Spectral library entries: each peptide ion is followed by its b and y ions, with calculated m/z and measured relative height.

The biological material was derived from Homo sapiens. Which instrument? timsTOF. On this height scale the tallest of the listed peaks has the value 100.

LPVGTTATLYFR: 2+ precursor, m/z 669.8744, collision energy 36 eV
- 211.144=31 b2
- 310.213=2 b3
- 322.187=11 y2
- 367.234=22 b4
- 468.282=12 b5
- 485.251=11 y3
- 569.329=16 b6
- 598.335=21 y4
- 640.366=15 b7
- 699.382=34 y5
- 741.414=8 b8
- 770.420=35 y6
- 854.498=10 b9
- 871.467=41 y7
- 972.515=38 y8
- 1029.536=100 y9
- 1128.605=63 y10
- 1225.658=12 y11

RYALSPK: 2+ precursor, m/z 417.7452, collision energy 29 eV
- 244.166=19 y2
- 320.172=30 b2
- 391.209=100 b3
- 444.282=18 y4
- 504.293=69 b4
- 515.319=23 y5
- 591.325=33 b5
- 678.382=23 y6
- 688.378=21 b6

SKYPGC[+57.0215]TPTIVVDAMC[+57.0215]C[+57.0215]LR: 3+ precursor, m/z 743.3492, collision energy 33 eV
- 512.722=53 y8^2
- 553.271=95 b10^2
- 562.256=71 y9^2
- 602.805=45 b11^2
- 608.264=53 y4
- 709.853=46 b13^2
- 739.305=47 y5
- 745.371=71 b14^2
- 794.350=33 b7
- 810.342=47 y6
- 810.892=100 b15^2
- 925.369=26 y7
- 925.425=69 y16^2
- 992.451=55 b9
- 1024.437=31 y8
- 1105.535=31 b10
- 1123.506=11 y9
- 1204.603=17 b11

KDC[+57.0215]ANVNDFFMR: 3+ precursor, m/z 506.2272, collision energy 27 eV
- 306.159=23 y2
- 404.160=28 b3
- 453.228=42 y3
- 459.193=40 b8^2
- 475.197=100 b4
- 589.240=52 b5
- 600.296=25 y4
- 688.308=51 b6
- 715.323=42 y5
- 829.366=47 y6
- 917.378=8 b8
- 1064.447=12 b9

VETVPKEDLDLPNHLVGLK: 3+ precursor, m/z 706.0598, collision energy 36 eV
- 317.218=43 y3
- 330.166=63 b3
- 333.719=41 y6^2
- 416.287=59 y4
- 429.234=46 b4
- 439.266=66 y8^2
- 495.808=100 y9^2
- 529.371=37 y5
- 553.322=46 y10^2
- 563.785=48 b10^2
- 666.430=38 y6
- 780.473=28 y7
- 783.425=14 b7
- 794.404=5 b14^2
- 795.946=48 y14^2
- 844.473=45 y15^2
- 850.946=45 b15^2
- 877.525=53 y8
- 894.007=45 y16^2
- 898.452=33 b8
- 928.991=35 b17^2
- 944.531=58 y17^2
- 990.609=16 y9
- 1011.536=62 b9

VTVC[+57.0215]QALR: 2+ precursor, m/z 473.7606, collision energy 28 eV
- 359.240=8 y3
- 487.299=10 y4
- 647.329=100 y5
- 746.398=25 y6
- 847.445=44 y7

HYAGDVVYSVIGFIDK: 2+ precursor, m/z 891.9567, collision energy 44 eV
- 262.140=60 y2
- 301.130=33 b2
- 372.167=40 b3
- 375.224=100 y3
- 429.188=29 b4
- 522.292=61 y4
- 544.215=35 b5
- 579.314=19 y5
- 643.283=35 b6
- 692.398=84 y6
- 742.352=60 b7
- 791.466=37 y7
- 878.498=46 y8
- 905.415=67 b8
- 992.447=27 b9
- 1041.562=31 y9
- 1091.516=38 b10
- 1204.600=30 b11
- 1261.621=47 b12
- 1408.690=26 b13
- 1482.784=32 y14

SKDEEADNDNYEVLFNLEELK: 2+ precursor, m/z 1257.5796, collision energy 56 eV
- 589.246=99 b5
- 631.366=85 y5
- 660.284=47 b6
- 775.310=57 b7
- 892.477=94 y7
- 1004.380=100 b9
- 1005.562=17 y8
- 1104.630=10 y9
- 1281.487=82 b11

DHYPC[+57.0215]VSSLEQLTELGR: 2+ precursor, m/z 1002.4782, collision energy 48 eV
- 253.093=100 b2
- 416.156=72 b3
- 688.399=44 y6
- 945.500=88 y8
- 1145.616=53 y10
- 1232.648=26 y11
- 1588.800=94 y14

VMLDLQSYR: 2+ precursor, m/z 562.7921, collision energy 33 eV
- 425.214=31 y3
- 459.227=28 b4
- 553.273=27 y4
- 666.357=65 y5
- 781.384=47 y6
- 894.468=100 y7
- 1025.508=35 y8

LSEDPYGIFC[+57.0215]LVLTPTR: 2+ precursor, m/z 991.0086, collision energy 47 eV
- 373.219=40 y3
- 445.193=62 b4
- 474.267=100 y4
- 587.351=42 y5
- 686.420=39 y6
- 705.309=45 b6
- 762.330=36 b7
- 799.504=41 y7
- 875.415=42 b8
- 959.534=50 y8
- 1106.603=46 y9
- 1219.687=36 y10

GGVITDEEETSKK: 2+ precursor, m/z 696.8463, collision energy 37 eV
- 327.203=61 b4
- 362.240=83 y3
- 428.250=85 b5
- 463.287=50 y4
- 592.330=57 y5
- 721.373=72 y6
- 850.415=100 y7
- 965.442=43 y8
- 1066.490=89 y9
- 1179.574=53 y10